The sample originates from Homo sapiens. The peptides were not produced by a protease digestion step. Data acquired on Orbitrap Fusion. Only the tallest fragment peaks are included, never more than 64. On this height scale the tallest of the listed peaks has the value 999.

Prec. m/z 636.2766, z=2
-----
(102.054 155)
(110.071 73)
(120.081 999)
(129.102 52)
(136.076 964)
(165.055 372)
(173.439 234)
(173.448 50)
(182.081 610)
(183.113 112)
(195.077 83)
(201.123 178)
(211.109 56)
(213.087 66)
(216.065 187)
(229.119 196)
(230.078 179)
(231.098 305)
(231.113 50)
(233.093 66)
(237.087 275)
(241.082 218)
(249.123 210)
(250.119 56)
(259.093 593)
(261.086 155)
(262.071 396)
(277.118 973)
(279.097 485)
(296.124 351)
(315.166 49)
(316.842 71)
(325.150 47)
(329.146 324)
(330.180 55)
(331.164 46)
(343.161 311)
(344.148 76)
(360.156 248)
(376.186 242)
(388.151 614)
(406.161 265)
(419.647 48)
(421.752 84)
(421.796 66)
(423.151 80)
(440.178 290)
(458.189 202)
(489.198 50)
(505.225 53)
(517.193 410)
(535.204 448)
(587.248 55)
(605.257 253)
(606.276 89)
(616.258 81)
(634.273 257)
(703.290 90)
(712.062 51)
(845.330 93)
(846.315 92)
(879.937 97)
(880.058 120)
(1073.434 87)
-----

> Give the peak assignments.
imm F (120.081) | EF internal (277.118) | imm Y (136.076) | b3-H2O (388.151) | y1 (182.081) | b2 (259.093) | y2-NH3 (279.097) | b4 (535.204) | b4-H2O (517.193) | y2 (296.124) | VND internal (329.146) | EVN internal (343.161) | a2 (231.098) | b3 (406.161) | b5 (634.273) | FEV internal (376.186) | b2-H2O (241.082) | EF-CO internal (249.123) | EVND internal (458.189) | EV internal (229.119) | ND internal (230.078) | EV-CO internal (201.123) | a1 (102.054) | b7-H2O (845.330) | b7-NH3 (846.315) | a5 (606.276) | b9-NH3 (1073.434) | b5-H2O (616.258) | EV-H2O internal (211.109) | EVN-H2O internal (325.150)

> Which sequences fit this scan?
EEFEVNDLNY [0.99]

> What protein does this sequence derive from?
Separin (ESPL1, Q14674), residues 710 to 719.